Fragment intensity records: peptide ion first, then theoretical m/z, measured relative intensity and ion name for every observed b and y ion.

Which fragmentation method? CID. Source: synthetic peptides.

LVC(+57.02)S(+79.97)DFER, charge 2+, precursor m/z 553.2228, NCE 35
447.147:1.000[y(6) 2+] 893.286:0.740[y(6)]
496.681:0.440[y(7) 2+] 213.160:0.280[b(2)]
451.230:0.250[y(3)] 175.119:0.180[y(1)]
733.255:0.180[y(5)] 373.190:0.150[b(3)]
655.216:0.110[b(5)] 540.189:0.080[b(4)]
566.257:0.080[y(4)] 304.162:0.070[y(2)]
931.327:0.070[b(7)] 283.632:0.060[y(4) 2+]
992.354:0.050[y(7)] 367.131:0.040[y(5) 2+]
802.284:0.020[b(6)]

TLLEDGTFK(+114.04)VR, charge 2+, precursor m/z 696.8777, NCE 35
589.812:1.000[y(9) 2+] 936.490:0.400[y(7)]
821.463:0.370[y(6)] 1065.532:0.370[y(8)]
663.394:0.350[y(4)] 516.325:0.280[y(3)]
572.293:0.200[b(5)] 1178.616:0.170[y(9)]
1218.636:0.140[b(10)] 274.187:0.120[y(2)]
328.223:0.110[b(3)] 457.266:0.100[b(4)]
764.441:0.100[y(5)] 1119.568:0.100[b(9)]
215.139:0.090[b(2)] 646.354:0.090[y(10) 2+]
533.270:0.080[y(8) 2+] 730.362:0.070[b(7)]
560.288:0.060[b(9) 2+] 877.430:0.060[b(8)]
629.314:0.040[b(6)] 468.749:0.030[y(7) 2+]
411.235:0.020[y(6) 2+] 609.822:0.020[b(10) 2+]

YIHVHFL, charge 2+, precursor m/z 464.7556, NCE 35
326.682:1.000[y(5) 2+] 652.357:1.000[y(5)]
399.208:0.650[b(6) 2+] 650.341:0.350[b(5)]
279.170:0.270[y(2)] 414.214:0.270[b(3)]
515.298:0.260[y(4)] 416.229:0.220[y(3)]
277.155:0.180[b(2)] 383.224:0.130[y(6) 2+]
513.282:0.080[b(4)] 325.674:0.050[b(5) 2+]
797.409:0.050[b(6)] 765.441:0.020[y(6)]

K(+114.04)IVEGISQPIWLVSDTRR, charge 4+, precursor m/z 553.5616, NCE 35
621.851:1.000[y(10) 2+] 729.397:0.640[y(12) 2+]
486.600:0.290[y(12) 3+] 754.446:0.150[b(6)]
414.903:0.130[y(10) 3+] 641.362:0.110[b(5)]
485.272:0.100[b(8) 2+] 377.727:0.080[b(6) 2+]
421.243:0.080[b(7) 2+] 685.881:0.080[y(11) 2+]
516.783:0.040[y(8) 2+] 216.638:0.030[y(3) 2+]
524.295:0.030[y(13) 3+] 533.798:0.030[b(9) 2+]
356.229:0.020[b(2)] 455.298:0.020[b(3)]
457.589:0.020[y(11) 3+] 573.325:0.020[y(9) 2+]
584.340:0.020[b(4)] 586.316:0.010[y(15) 3+]
814.449:0.010[y(14) 2+] 841.478:0.010[b(7)]
878.971:0.010[y(15) 2+] 969.536:0.010[b(8)]

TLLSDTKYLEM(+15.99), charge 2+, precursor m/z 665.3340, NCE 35
1002.445:1.000[y(8)] 1115.529:0.890[y(9)]
558.268:0.810[y(9) 2+] 1035.572:0.530[b(9)]
1164.615:0.470[b(10)] 915.413:0.410[y(7)]
215.139:0.350[b(2)] 800.386:0.310[y(6)]
328.223:0.250[b(3)] 295.096:0.210[y(2)]
571.243:0.200[y(4)] 699.338:0.200[y(5)]
530.282:0.140[b(5)] 759.425:0.140[b(7)]
631.330:0.130[b(6)] 922.488:0.130[b(8)]
415.255:0.110[b(4)] 408.180:0.090[y(3)]
614.810:0.050[y(10) 2+] 582.811:0.040[b(10) 2+]
518.290:0.010[b(9) 2+]

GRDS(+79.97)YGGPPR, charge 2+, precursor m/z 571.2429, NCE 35
646.331:1.000[y(6)] 369.224:0.570[y(3)]
542.732:0.530[y(9) 2+] 483.267:0.500[y(5)]
329.157:0.480[b(3)] 813.329:0.380[y(7)]
773.261:0.370[b(7)] 426.246:0.340[y(4)]
496.155:0.260[b(4)] 716.240:0.240[b(6)]
484.187:0.190[b(9) 2+] 967.367:0.130[b(9)]
175.119:0.120[y(1)] 272.172:0.120[y(2)]
323.669:0.120[y(6) 2+] 214.130:0.100[b(2)]
435.661:0.100[b(8) 2+] 928.356:0.100[y(8)]
659.219:0.090[b(5)] 870.314:0.090[b(8)]
464.682:0.070[y(8) 2+] 407.168:0.060[y(7) 2+]
330.113:0.050[b(5) 2+] 242.137:0.020[y(5) 2+]
387.134:0.010[b(7) 2+]

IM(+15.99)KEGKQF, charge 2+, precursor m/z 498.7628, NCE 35
368.703:1.000[y(6) 2+] 736.399:0.270[y(6)]
166.086:0.210[y(1)] 416.223:0.160[b(7) 2+]
831.439:0.140[b(7)] 261.127:0.100[b(2)]

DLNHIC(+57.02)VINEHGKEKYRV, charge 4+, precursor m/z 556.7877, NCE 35
666.011:1.000[y(16) 3+] 630.328:0.450[y(10) 2+]
686.870:0.240[y(11) 2+] 736.404:0.200[y(12) 2+]
852.403:0.190[b(7)] 458.249:0.140[y(11) 3+]
508.785:0.130[y(8) 2+] 573.307:0.100[y(9) 2+]
753.335:0.090[b(6)] 816.420:0.090[y(13) 2+]
582.310:0.080[y(14) 3+] 377.171:0.060[b(6) 2+]
420.555:0.060[y(10) 3+] 426.705:0.060[b(7) 2+]
872.962:0.060[y(14) 2+] 593.304:0.050[b(5)]
565.346:0.040[y(4)] 703.706:0.040[y(17) 3+]
437.251:0.030[y(3)] 440.256:0.030[y(7) 2+]
480.220:0.030[b(4)] 491.272:0.030[y(12) 3+]
229.118:0.020[b(2)] 339.526:0.020[y(8) 3+]
382.540:0.020[y(9) 3+] 483.247:0.020[b(8) 2+]
540.269:0.020[b(9) 2+] 596.633:0.020[b(15) 3+]
694.388:0.020[y(5)] 879.505:0.020[y(7)]
965.487:0.020[b(8)] 274.187:0.010[y(2)]
283.176:0.010[y(4) 2+] 449.215:0.010[b(11) 3+]
604.790:0.010[b(10) 2+] 673.320:0.010[b(11) 2+]
701.830:0.010[b(12) 2+]

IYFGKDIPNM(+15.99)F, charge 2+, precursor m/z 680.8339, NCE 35
524.217:1.000[y(4)] 837.451:0.970[b(7)]
1084.513:0.330[y(9)] 598.294:0.250[b(10) 2+]
542.760:0.210[y(9) 2+] 524.777:0.200[b(9) 2+]
277.155:0.100[b(2)] 937.445:0.100[y(8)]
624.292:0.070[y(10) 2+] 724.366:0.050[b(6)]
313.122:0.040[y(2)] 427.165:0.030[y(3)]
637.301:0.030[y(5)] 934.503:0.030[b(8)]
1048.546:0.030[b(9)] 424.223:0.020[b(3)]
609.340:0.020[b(5)] 880.423:0.020[y(7)]